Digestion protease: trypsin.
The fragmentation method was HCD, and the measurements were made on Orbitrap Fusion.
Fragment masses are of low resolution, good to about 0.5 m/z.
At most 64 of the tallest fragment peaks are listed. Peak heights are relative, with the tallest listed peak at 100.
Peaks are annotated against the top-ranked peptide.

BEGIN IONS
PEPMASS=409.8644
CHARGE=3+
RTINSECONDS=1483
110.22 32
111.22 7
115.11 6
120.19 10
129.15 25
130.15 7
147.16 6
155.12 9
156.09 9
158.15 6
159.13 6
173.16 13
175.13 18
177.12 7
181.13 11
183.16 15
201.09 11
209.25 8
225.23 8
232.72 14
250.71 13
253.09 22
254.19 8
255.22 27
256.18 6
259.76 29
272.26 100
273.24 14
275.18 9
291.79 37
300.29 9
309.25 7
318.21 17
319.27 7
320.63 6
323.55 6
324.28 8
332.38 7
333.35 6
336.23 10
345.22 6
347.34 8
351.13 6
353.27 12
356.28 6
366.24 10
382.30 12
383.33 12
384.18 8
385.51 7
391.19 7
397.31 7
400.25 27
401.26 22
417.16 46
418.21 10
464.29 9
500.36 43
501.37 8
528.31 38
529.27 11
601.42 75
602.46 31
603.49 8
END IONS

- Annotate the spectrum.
  y1 +R (175.13) | y2 +P (272.26) | y3 +E (401.26) | y4 +V (500.36) | y4^2+ (250.71) | y5 +T (601.42) | b2 +HD (253.09) | b3 +M[Oxidation] (400.25) | b4 +Q (528.31) | y1-NH3 (158.15) | y2-NH3 (255.22) | a2 (225.23) | imm(H) (110.22) | y4 13C (501.37) | b4 13C (529.27) | y5 13C (602.46)

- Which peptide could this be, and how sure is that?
  HDM[Oxidation]QVTVEPR (prob. 0.99)

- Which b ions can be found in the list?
  b2, b3 and b4.

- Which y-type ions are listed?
  y1, y2, y3, y4 and y5.